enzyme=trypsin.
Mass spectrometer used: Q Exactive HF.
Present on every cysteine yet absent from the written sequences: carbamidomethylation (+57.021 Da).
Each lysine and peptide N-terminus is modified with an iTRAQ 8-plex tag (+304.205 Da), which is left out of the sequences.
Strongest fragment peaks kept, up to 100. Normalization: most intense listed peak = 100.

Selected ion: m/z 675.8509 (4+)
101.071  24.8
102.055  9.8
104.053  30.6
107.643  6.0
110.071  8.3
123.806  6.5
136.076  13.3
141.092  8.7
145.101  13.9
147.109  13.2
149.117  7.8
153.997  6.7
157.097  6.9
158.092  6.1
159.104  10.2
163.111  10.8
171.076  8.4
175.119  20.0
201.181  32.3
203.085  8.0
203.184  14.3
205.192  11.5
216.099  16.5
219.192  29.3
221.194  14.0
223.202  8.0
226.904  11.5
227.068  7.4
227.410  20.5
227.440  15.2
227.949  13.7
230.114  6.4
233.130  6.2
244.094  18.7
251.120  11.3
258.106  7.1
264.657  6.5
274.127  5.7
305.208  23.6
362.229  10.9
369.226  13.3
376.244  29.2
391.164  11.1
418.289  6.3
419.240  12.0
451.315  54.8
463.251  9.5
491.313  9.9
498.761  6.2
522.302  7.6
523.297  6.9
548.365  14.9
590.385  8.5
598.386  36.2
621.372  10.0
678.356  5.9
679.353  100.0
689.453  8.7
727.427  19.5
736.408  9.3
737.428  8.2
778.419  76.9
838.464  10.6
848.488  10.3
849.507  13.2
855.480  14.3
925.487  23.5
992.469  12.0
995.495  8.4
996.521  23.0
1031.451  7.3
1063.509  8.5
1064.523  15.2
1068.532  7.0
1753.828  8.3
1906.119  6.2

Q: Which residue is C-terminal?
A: Lysine (K)

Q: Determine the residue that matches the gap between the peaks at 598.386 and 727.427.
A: Observed 129.041, residue mass 129.043, matched to glutamate (E).

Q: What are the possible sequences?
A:
1. ATSN[+0.9840]VFAMFDQSQIQEFK: strong

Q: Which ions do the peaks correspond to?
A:
  101.071 Q immonium
  102.055 E immonium
  104.053 M immonium
  305.208 whole tag
  376.244 b1
  419.240 y4-18^2+
  451.315 y1
  598.386 y2
  679.353 b4
  727.427 y3
  778.419 b5
  838.464 y4-17
  855.480 y4
  925.487 b6
  996.521 b7